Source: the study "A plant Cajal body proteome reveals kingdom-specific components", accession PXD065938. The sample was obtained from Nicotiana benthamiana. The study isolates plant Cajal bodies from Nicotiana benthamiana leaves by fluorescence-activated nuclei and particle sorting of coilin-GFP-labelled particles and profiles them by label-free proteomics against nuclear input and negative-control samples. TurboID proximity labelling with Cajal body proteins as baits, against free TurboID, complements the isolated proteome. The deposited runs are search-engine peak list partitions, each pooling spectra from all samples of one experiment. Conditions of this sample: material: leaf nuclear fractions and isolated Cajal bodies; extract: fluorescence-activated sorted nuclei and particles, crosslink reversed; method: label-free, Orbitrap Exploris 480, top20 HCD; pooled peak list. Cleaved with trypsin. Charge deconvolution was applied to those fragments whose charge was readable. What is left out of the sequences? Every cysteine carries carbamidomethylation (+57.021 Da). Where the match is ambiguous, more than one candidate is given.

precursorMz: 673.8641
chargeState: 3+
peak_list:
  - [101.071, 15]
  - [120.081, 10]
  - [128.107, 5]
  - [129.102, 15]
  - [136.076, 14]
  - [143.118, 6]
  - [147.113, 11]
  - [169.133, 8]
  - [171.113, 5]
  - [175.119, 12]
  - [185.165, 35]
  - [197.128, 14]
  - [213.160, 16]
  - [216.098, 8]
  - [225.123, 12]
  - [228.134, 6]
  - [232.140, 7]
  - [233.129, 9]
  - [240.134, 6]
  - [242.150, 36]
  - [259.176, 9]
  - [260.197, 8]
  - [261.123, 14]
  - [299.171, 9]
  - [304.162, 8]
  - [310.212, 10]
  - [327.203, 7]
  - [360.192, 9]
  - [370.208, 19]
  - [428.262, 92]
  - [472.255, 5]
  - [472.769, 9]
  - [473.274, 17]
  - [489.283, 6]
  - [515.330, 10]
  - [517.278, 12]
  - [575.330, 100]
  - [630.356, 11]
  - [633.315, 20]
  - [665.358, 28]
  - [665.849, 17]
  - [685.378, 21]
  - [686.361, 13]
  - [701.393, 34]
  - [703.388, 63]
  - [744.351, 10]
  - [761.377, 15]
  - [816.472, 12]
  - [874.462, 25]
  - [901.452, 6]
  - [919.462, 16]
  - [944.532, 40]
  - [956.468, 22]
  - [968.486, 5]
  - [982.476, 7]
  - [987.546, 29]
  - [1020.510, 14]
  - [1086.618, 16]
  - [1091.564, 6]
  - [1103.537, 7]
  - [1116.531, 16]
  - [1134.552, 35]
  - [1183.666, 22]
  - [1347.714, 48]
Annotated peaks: no ion series assigned
Best candidate: not identified
Neutral mass: 2018.570 Da